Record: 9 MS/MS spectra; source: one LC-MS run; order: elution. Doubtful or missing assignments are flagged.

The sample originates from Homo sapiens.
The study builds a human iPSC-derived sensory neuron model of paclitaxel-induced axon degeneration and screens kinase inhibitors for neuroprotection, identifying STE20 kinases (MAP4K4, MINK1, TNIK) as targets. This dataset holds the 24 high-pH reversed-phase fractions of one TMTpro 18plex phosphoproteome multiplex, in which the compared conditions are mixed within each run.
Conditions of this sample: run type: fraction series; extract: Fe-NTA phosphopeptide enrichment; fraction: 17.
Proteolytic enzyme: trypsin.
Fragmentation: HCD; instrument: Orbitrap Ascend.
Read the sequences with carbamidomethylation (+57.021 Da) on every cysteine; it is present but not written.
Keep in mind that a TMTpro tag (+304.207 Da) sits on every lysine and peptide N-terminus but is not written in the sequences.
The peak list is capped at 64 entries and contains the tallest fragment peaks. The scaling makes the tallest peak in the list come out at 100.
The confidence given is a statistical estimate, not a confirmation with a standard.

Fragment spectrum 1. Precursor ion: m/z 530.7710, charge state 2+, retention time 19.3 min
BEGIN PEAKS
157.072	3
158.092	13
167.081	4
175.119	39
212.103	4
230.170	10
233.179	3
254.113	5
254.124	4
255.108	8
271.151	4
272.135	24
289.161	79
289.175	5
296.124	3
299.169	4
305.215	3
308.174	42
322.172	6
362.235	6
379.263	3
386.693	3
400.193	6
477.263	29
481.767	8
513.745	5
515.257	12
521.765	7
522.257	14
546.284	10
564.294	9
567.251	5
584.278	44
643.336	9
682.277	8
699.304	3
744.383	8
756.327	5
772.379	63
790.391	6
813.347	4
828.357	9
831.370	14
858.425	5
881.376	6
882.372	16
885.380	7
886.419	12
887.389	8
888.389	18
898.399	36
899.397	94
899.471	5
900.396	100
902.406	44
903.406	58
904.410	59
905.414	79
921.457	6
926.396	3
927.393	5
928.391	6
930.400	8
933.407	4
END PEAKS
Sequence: GDS[Dehydrated]PENR (prob. 85%)
Modifications: dehydration on S3; Share of listed intensity explained: 36%; Bond coverage: 6 of 6
Peaks accounted for: 289.161 -> y2, 772.379 -> b5, 584.278 -> y5, 175.119 -> y1, 477.263 -> b2, 272.135 -> y2-NH3, 522.257 -> parent-NH3 2+, 158.092 -> y1-NH3, 886.419 -> b6, 515.257 -> y4, 546.284 -> b3, 643.336 -> b4, 744.383 -> a5, 682.277 -> y6-NH3, 521.765 -> parent-H2O 2+, 400.193 -> y3-H2O, 362.235 -> b1, 567.251 -> y5-NH3, 858.425 -> a6, 271.151 -> y2-H2O, 296.124 -> S[Dehydrated]PE internal, 305.215 -> whole tag, 699.304 -> y6

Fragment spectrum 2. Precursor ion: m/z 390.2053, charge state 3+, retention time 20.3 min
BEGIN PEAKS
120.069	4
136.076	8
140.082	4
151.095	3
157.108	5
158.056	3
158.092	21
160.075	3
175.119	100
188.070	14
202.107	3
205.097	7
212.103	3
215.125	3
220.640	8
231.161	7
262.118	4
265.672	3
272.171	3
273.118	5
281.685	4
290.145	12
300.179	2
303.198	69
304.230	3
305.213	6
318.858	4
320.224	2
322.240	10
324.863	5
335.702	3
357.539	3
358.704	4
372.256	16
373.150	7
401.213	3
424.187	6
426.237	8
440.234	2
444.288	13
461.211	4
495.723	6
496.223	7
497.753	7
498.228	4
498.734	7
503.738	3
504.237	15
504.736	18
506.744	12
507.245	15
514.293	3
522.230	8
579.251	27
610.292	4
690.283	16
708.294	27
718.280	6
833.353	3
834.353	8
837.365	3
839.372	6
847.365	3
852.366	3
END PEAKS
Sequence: REGS[Dehydrated]YDR (prob. 90%)
Modifications: dehydration on S4; Share of listed intensity explained: 42%; Bond coverage: 6 of 6
Peaks accounted for: 175.119 -> y1, 708.294 -> y6, 579.251 -> y5, 158.092 -> y1-NH3, 690.283 -> y6-H2O, 290.145 -> y2, 522.230 -> y4, 136.076 -> immonium Y, 231.161 -> b1 2+, 497.753 -> b6 2+, 305.213 -> whole tag, 273.118 -> y2-NH3, 157.108 -> y1-H2O, 358.704 -> b4 2+, 440.234 -> b5 2+

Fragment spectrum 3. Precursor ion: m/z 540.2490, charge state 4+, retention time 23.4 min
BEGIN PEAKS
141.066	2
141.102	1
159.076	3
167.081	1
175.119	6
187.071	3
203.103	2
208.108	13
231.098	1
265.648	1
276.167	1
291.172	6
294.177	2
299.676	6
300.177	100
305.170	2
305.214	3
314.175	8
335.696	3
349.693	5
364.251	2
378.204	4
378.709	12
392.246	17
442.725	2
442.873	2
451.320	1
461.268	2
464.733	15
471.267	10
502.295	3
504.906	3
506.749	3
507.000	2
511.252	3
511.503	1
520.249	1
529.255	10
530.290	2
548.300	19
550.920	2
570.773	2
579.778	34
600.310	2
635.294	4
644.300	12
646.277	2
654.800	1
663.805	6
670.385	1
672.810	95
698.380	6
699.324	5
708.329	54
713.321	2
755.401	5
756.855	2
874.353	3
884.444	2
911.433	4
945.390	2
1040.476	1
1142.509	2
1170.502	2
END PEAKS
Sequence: SSS[Phospho]PAGETEGDREPQAR (prob. 70%); SS[Phospho]SPAGETEGDREPQAR (prob. 30%)
The peaks do not settle the modification site.
Peaks accounted for, assuming the first: 672.810 -> y12 2+, 708.329 -> y13 2+, 579.778 -> y10 2+, 548.300 -> b3-H3PO4, 392.246 -> b1, 464.733 -> y8 2+, 644.300 -> y11 2+, 378.709 -> y6 2+, 471.267 -> y4, 529.255 -> y9 2+, 663.805 -> y12-H2O 2+, 175.119 -> y1, 699.324 -> y13-H2O 2+, 911.433 -> y8-NH3, 635.294 -> y11-H2O 2+, 187.071 -> GE internal, 504.906 -> y14 3+, 159.076 -> GE-CO internal, 305.214 -> whole tag, 600.310 -> y5, 756.855 -> y14 2+, 646.277 -> b3, 364.251 -> a1, 203.103 -> ET-CO internal, 461.268 -> b2-H2O, 570.773 -> y10-H2O 2+, 231.098 -> ET internal, 1040.476 -> y9-NH3, 520.249 -> y9-H2O 2+

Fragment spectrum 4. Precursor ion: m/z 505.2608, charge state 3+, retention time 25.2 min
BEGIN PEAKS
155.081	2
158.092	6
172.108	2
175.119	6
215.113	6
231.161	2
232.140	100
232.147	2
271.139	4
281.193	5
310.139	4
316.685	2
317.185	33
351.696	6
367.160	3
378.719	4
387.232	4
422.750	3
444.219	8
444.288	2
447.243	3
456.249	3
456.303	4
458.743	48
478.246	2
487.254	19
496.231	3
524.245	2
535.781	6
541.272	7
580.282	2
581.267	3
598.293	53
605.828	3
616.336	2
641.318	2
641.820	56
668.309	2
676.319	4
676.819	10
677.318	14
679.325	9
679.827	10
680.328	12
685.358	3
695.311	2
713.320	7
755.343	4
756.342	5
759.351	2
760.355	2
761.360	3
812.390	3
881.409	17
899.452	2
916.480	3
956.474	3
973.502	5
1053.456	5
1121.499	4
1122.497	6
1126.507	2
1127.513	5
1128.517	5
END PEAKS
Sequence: RGDS[Dehydrated]VDGPPDGR (prob. 90%)
Modifications: dehydration on S4; Share of listed intensity explained: 75%; Bond coverage: 9 of 11
Peaks accounted for: 232.140 -> y2, 641.820 -> b10 2+, 598.293 -> y6, 458.743 -> b6 2+, 317.185 -> b3 2+, 487.254 -> b7 2+, 881.409 -> y9, 444.219 -> y4, 541.272 -> y5, 713.320 -> y7, 175.119 -> y1, 158.092 -> y1-NH3, 351.696 -> b4 2+, 535.781 -> b8 2+, 215.113 -> y2-NH3, 973.502 -> b7, 1053.456 -> y11, 310.139 -> PPD internal, 271.139 -> y5 2+, 956.474 -> b7-NH3, 685.358 -> b4-NH3, 367.160 -> DGPP internal, 916.480 -> b6, 581.267 -> y6-NH3, 812.390 -> y8, 478.246 -> b7-H2O 2+, 899.452 -> b6-NH3, 155.081 -> GP internal, 616.336 -> b3-NH3, 695.311 -> y7-H2O, 524.245 -> y5-NH3, 231.161 -> b1 2+, 580.282 -> y6-H2O

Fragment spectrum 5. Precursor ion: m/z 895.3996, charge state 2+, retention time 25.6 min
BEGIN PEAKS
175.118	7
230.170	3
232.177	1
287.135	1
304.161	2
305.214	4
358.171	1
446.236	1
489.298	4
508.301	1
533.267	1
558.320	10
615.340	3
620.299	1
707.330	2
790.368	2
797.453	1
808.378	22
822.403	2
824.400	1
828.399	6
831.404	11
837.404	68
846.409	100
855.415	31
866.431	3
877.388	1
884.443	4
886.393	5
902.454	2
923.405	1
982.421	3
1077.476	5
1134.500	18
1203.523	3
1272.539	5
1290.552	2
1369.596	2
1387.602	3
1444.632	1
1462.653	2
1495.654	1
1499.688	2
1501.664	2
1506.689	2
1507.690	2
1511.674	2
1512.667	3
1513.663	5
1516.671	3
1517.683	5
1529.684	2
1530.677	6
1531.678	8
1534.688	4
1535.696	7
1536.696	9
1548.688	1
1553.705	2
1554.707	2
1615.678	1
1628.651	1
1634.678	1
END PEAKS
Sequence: PSS[Phospho]GPGDTSSSAAER (prob. 98%)
Modifications: phosphorylation on S3; Share of listed intensity explained: 49%; Bond coverage: 11 of 14
Peaks accounted for: 846.409 -> parent-H3PO4 2+, 808.378 -> y8, 1134.500 -> y12, 558.320 -> b3-H3PO4, 175.118 -> y1, 1077.476 -> y11, 886.393 -> parent-H2O 2+, 884.443 -> b7-H3PO4, 305.214 -> whole tag, 489.298 -> b2, 1203.523 -> y13-H3PO4, 982.421 -> b7, 615.340 -> b4-H3PO4, 1290.552 -> y14-H3PO4, 707.330 -> y7, 304.161 -> y2, 790.368 -> y8-H2O, 533.267 -> y5, 446.236 -> y4, 1615.678 -> b14, 923.405 -> y9, 620.299 -> y6, 358.171 -> y3-NH3, 287.135 -> y2-NH3

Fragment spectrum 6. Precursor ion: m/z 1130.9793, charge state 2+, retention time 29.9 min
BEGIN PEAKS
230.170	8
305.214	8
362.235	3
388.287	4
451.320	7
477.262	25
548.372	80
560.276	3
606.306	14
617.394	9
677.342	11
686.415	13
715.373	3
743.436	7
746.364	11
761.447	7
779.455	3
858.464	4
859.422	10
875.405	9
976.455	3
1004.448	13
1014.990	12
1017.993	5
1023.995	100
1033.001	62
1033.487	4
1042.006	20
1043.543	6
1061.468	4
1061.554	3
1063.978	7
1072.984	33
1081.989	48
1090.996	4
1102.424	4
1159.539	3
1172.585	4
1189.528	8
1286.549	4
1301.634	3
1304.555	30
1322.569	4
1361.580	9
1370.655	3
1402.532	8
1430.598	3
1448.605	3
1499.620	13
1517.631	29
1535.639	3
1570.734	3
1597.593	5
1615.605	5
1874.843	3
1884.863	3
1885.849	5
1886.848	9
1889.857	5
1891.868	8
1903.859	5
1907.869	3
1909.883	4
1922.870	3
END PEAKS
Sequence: GDEAS[Phospho]EEGQNGSS[Phospho]PK picked at isotope +1 (prob. 65%)
Peaks accounted for: 548.372 -> y2, 477.262 -> b2, 606.306 -> b3, 1004.448 -> b7-H3PO4, 677.342 -> b4, 746.364 -> b5-H3PO4, 859.422 -> y5, 617.394 -> y3-H3PO4, 875.405 -> b6-H3PO4, 1189.528 -> b9-H3PO4, 305.214 -> whole tag, 451.320 -> y1, 761.447 -> y5-H3PO4, 1061.468 -> b8-H3PO4, 1102.424 -> b7, 362.235 -> b1, 715.373 -> y3

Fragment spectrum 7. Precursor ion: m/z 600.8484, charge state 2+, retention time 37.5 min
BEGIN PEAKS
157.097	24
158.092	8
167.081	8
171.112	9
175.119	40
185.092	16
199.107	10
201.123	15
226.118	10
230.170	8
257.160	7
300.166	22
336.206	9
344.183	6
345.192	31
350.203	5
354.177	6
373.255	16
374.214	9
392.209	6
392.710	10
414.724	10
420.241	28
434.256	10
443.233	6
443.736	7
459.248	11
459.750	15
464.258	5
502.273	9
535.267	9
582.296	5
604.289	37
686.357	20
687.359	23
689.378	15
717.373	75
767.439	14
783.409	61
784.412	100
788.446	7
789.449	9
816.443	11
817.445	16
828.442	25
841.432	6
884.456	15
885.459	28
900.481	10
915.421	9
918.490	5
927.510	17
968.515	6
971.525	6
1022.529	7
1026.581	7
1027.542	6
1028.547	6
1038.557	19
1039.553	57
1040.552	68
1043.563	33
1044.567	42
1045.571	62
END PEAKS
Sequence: EVS[Dehydrated]PEVVR (prob. 40%)
Peaks accounted for: 175.119 -> y1, 828.442 -> b5, 927.510 -> b6, 373.255 -> y3, 767.439 -> y7, 434.256 -> b1, 158.092 -> y1-NH3, 257.160 -> y2-NH3, 1026.581 -> b7

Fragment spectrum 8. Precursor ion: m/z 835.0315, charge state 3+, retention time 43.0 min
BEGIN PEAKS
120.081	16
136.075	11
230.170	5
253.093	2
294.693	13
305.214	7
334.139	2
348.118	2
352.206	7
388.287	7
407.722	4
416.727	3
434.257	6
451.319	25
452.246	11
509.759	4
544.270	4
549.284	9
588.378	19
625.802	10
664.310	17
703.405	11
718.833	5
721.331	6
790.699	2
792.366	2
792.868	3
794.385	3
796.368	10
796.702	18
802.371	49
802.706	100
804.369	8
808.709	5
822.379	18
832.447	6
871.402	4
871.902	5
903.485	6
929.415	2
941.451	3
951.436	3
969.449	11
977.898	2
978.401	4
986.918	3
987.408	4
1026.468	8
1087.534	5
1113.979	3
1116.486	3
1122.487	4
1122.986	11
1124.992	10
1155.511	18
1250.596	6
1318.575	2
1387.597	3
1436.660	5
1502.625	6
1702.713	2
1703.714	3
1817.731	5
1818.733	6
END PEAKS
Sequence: EDDGTFGEYS[Phospho]DAEDHK (prob. 99%)
Modifications: phosphorylation on S10; Share of listed intensity explained: 84%; Bond coverage: 15 of 15
Peaks accounted for: 802.706 -> parent-H3PO4 3+ iso1, 802.371 -> parent-H3PO4 3+, 451.319 -> y1, 588.378 -> y2, 822.379 -> b5, 1155.511 -> b8, 664.310 -> b3, 120.081 -> immonium F, 294.693 -> y2 2+, 136.075 -> immonium Y, 452.246 -> y5 2+, 969.449 -> b6, 703.405 -> y3, 625.802 -> y8-H3PO4 2+, 549.284 -> b2, 1026.468 -> b7, 804.369 -> b5-H2O, 305.214 -> whole tag, 352.206 -> y3 2+, 434.257 -> b1, 1250.596 -> y8-H3PO4, 1818.733 -> b14-H3PO4 iso1, 1502.625 -> b11-H3PO4, 832.447 -> y4, 721.331 -> b4, 903.485 -> y5, 718.833 -> y10-H3PO4 2+, 1817.731 -> b14-H3PO4, 871.902 -> y13-H3PO4 2+ iso1, 1436.660 -> y10-H3PO4, 1087.534 -> y7-H3PO4, 407.722 -> y4-H2O 2+, 544.270 -> y7-H3PO4 2+, 978.401 -> y14 2+ iso1, 871.402 -> y13-H3PO4 2+, 509.759 -> y6 2+, 951.436 -> b6-H2O, 941.451 -> a6, 794.385 -> a5, 792.868 -> y11-H3PO4 2+ iso1, 1703.714 -> b13-H3PO4 iso1, 1387.597 -> b10-H3PO4, 416.727 -> y4 2+, 977.898 -> y14 2+, 1702.713 -> b13-H3PO4, 253.093 -> DH internal, 792.366 -> y11-H3PO4 2+, 334.139 -> FGE internal, 1318.575 -> b9

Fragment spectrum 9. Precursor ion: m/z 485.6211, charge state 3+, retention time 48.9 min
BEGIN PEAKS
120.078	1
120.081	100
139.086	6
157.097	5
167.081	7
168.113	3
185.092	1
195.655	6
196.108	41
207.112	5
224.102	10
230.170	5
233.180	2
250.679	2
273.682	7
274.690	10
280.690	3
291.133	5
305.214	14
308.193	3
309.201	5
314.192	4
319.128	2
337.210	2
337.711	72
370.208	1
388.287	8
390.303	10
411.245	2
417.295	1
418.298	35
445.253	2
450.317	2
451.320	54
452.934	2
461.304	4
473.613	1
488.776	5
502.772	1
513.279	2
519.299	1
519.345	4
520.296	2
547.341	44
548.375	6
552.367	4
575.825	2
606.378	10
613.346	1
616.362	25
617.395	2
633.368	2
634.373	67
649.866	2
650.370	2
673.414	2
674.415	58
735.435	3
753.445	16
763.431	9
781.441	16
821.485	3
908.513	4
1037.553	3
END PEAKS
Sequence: IESFGS[Dehydrated]PK (prob. 90%)
Modifications: dehydration on S6; Share of listed intensity explained: 80%; Bond coverage: 7 of 7
Peaks accounted for: 120.081 -> immonium F, 337.711 -> y4 2+, 634.373 -> b3, 674.415 -> y4, 451.320 -> y1, 547.341 -> b2, 418.298 -> b1, 616.362 -> b3-H2O, 781.441 -> b4, 753.445 -> a4, 305.214 -> whole tag, 606.378 -> a3, 390.303 -> a1, 274.690 -> y2 2+, 224.102 -> GS[Dehydrated]P internal, 763.431 -> b4-H2O, 167.081 -> S[Dehydrated]P internal, 139.086 -> S[Dehydrated]P-CO internal, 548.375 -> y2, 309.201 -> y3 2+, 908.513 -> y6, 519.345 -> a2, 821.485 -> y5, 1037.553 -> y7, 411.245 -> y5 2+, 617.395 -> y3